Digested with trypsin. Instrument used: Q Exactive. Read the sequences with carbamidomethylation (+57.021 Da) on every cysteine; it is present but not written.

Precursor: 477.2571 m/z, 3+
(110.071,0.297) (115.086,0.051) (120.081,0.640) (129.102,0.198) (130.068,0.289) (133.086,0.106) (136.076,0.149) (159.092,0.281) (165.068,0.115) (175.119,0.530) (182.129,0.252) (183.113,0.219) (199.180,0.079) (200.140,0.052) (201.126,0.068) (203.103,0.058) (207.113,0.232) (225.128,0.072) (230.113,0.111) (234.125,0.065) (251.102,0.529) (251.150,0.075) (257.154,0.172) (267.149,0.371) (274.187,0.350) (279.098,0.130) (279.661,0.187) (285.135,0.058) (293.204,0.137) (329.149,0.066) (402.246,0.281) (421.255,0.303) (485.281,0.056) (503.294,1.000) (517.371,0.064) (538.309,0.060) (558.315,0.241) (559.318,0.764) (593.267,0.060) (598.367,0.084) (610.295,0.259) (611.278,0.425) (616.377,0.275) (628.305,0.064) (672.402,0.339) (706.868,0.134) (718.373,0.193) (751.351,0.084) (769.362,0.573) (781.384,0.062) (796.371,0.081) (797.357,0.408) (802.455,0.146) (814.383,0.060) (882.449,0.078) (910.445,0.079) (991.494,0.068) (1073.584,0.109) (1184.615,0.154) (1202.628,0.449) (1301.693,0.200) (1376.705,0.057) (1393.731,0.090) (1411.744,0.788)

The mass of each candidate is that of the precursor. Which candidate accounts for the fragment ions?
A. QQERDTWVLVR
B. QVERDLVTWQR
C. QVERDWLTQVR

C fits best.

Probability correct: 99%
Fragment ions: 503.294 -> y(4), 175.119 -> y(1), 1202.628 -> y(9), 611.278 -> b(5)-17, 797.357 -> b(6)-17, 274.187 -> y(2), 402.246 -> y(3), 159.092 -> imm. W, 616.377 -> y(5), 610.295 -> b(5)-18, 1301.693 -> y(10), 1184.615 -> y(9)-18, 802.455 -> y(6), 1073.584 -> y(8), 598.367 -> y(5)-18, 796.371 -> b(6)-18, 910.445 -> b(7)-17, 628.305 -> b(5), 814.383 -> b(6), 485.281 -> y(4)-18, 200.140 -> a(2)